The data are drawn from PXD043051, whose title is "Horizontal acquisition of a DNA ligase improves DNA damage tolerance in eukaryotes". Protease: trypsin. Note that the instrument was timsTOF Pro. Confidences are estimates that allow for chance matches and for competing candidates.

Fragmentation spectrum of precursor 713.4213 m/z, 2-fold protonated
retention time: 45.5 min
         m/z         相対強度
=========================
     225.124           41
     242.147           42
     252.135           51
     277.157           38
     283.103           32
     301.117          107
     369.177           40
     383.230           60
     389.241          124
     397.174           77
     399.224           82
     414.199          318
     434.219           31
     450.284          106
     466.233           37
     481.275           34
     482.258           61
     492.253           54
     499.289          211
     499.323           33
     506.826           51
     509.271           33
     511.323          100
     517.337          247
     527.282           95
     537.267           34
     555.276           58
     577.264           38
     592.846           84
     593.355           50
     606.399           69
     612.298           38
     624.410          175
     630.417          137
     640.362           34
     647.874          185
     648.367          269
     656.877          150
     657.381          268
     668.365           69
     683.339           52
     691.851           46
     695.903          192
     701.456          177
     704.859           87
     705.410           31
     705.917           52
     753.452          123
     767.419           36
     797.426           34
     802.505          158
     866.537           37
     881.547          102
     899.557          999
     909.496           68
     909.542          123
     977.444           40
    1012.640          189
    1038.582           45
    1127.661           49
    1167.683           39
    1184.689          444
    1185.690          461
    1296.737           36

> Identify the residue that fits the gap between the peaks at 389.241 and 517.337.
The two peaks differ by 128.096; this matches lysine (K), residue mass 128.095.

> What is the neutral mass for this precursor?
With 1.00728 as the proton mass, (m/z − 1.00728) × 2 = 1424.828 Da.

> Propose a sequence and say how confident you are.
IQGDLPTALKLEK
Reliability: high

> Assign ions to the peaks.
m/z 225.124: b2-17
m/z 242.147: b2
m/z 383.230: int. LPTA
m/z 389.241: y3
m/z 397.174: b4-17
m/z 414.199: b4
m/z 450.284: y8^2
m/z 499.289: a5
m/z 499.323: y4-18
m/z 506.826: y9^2
m/z 509.271: b5-18
m/z 511.323: int. PTALK
m/z 517.337: y4
m/z 527.282: b5
m/z 592.846: y11^2
m/z 624.410: int. PTALKL
m/z 630.417: y5
m/z 640.362: b12^2
m/z 647.874: y12-18^2
m/z 648.367: y12-17^2
m/z 656.877: y12^2
m/z 701.456: y6
m/z 802.505: y7
m/z 881.547: y8-18
m/z 899.557: y8
m/z 909.496: b9
m/z 1012.640: y9
m/z 1127.661: y10
m/z 1167.683: y11-17
m/z 1184.689: y11
m/z 1185.690: y11 iso1

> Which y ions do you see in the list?
y3, y4, y5, y6, y7, y8, y9, y10, y11 and y12.